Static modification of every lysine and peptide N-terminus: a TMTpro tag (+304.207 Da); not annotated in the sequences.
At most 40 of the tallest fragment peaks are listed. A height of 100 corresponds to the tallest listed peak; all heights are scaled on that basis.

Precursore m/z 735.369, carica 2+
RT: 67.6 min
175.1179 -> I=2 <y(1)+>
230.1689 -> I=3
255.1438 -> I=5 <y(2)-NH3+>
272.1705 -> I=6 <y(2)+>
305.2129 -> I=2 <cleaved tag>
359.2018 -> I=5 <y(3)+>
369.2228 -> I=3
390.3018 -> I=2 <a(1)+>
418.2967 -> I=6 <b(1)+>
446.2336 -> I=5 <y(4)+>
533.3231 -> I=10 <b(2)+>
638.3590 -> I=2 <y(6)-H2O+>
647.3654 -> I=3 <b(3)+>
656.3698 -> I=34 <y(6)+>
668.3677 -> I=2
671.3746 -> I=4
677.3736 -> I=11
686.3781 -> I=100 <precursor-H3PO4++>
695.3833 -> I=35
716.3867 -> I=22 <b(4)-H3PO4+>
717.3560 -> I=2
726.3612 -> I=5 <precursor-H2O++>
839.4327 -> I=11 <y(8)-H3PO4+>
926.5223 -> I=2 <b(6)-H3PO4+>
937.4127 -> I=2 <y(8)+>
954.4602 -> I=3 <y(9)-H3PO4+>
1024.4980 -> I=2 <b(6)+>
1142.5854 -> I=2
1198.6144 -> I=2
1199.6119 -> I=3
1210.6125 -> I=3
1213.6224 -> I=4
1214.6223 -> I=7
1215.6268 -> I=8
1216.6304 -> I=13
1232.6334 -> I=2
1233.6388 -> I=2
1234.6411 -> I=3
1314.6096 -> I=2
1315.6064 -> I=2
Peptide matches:
#1 LDNS(+79.97)PISSPR - 99%
PTMs: phosphorylation on S4
Formula: C53[13C]7H102N15[15N]2O23P
Theoretical neutral mass: 1468.7248 Da
Matched intensity: 67%
Neutral mass: 1468.723 Da

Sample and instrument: Experimental condition: fraction: 5. Enzymatic digestion was performed using trypsin. MS/MS fragmentation: HCD.